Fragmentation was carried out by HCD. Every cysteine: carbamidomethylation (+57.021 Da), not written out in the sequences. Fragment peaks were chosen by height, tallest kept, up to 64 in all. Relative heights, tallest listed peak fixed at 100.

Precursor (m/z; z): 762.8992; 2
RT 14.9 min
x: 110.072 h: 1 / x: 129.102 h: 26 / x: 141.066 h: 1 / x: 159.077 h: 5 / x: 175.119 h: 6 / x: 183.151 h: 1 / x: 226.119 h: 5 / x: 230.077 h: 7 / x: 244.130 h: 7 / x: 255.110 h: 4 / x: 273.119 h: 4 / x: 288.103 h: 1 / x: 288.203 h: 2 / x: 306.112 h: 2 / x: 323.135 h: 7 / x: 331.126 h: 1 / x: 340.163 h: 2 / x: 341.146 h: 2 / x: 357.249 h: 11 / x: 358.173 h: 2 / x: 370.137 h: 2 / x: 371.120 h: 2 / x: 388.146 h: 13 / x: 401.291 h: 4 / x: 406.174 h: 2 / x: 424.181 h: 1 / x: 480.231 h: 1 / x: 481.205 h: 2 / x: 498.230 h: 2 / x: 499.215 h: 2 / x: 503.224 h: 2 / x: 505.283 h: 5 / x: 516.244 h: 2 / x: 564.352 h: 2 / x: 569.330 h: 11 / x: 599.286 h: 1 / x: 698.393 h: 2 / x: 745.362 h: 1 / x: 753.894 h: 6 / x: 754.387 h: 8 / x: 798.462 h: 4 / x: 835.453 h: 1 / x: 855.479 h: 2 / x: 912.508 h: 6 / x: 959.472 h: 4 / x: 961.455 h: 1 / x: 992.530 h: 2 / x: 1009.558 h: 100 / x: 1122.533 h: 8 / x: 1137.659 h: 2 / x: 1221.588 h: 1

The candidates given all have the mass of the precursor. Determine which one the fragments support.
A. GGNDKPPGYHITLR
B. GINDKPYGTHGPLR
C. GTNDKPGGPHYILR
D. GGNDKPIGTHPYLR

GTNDKPGGPHYILR, labeled C.

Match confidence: 99%
Identified fragments: 110.072 = imm(H); 141.066 = b2-H2O; 159.077 = b2; 175.119 = y1; 230.077 = int(ND); 244.130 = int(DK); 255.110 = b3-H2O; 273.119 = b3; 288.203 = y2; 331.126 = int(TND); 358.173 = int(NDK); 370.137 = b4-H2O; 371.120 = b4-NH3; 388.146 = b4; 401.291 = y3; 498.230 = b5-H2O; 499.215 = b5-NH3; 505.283 = y9++; 516.244 = b5; 564.352 = y4; 569.330 = y10++; 753.894 = prec-H2O++; 754.387 = prec-NH3++; 798.462 = y6; 855.479 = y7; 912.508 = y8; 961.455 = b10; 992.530 = y9-NH3; 1009.558 = y9; 1137.659 = y10